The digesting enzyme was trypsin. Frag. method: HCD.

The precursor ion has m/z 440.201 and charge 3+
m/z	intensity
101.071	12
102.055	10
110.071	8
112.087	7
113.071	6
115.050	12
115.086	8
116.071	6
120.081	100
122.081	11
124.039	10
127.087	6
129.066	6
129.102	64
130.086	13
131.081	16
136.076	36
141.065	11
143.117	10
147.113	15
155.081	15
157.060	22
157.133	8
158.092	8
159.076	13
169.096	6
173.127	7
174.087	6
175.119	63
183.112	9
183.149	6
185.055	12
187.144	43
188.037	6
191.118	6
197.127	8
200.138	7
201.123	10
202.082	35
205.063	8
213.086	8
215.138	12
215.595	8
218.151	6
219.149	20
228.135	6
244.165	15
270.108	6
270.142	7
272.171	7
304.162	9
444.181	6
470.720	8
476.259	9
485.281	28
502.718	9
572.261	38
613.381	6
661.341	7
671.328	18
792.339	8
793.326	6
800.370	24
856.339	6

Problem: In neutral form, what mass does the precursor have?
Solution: 1317.581 Da. Working: subtract the proton mass 1.00728 from the m/z, then multiply by 3.

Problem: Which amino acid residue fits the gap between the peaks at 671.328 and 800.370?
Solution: Gap: 129.042 | Match: glutamate (E) | Residue mass: 129.043

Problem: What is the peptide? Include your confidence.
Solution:
  SNLGM[Oxidation]EVMHER, probability 99%

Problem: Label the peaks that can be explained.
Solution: y1 (175.119); y2 (304.162); y4 (572.261); y5 (671.328); y6 (800.370); y8++ (502.718); b2 (202.082); y1-NH3 (158.092); y8-CH4SO++ (470.720); b2-NH3 (185.055); a2 (174.087); imm(E) (102.055); imm(H) (110.071); imm(R-NH3) (112.087)

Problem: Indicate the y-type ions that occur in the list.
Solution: y1, y2, y4, y5, y6 and y8.